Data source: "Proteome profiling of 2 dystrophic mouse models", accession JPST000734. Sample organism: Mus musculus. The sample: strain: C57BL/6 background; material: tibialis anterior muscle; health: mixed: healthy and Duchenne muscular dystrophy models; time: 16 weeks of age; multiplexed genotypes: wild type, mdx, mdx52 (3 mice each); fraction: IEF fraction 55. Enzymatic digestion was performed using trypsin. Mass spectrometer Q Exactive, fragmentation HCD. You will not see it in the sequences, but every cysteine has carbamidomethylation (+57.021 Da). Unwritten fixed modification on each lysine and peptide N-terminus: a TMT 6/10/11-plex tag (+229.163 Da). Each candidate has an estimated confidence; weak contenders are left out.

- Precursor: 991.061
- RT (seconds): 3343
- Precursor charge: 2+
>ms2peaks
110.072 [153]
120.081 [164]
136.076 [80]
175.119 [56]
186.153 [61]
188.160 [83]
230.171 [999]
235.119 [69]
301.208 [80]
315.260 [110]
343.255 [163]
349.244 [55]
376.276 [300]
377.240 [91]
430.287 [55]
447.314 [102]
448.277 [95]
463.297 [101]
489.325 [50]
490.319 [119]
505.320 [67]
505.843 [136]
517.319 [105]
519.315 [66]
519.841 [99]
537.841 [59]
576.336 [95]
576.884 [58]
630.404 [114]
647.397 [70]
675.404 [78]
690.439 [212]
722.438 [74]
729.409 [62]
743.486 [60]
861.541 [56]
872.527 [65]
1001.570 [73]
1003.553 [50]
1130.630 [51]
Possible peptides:
1. FAAGVAEQFAIAEAK (confidence 99%)
Chemical formula: C86[13C]8H147N19[15N]2O25
Matched intensity: 47%
Backbone bonds with an ion: 8 of 14
Protein's organism: Mus musculus
Order not shown by the fragments: A6-I11, A12-E13
Peak identities:
120.08,imm. F
230.17,cleaved tag
349.24,a1
376.28,y1
377.24,b1
430.29,y2-NH3
447.31,y2
448.28,b2
519.32,b3
576.34,b4
647.40,y4
675.40,b5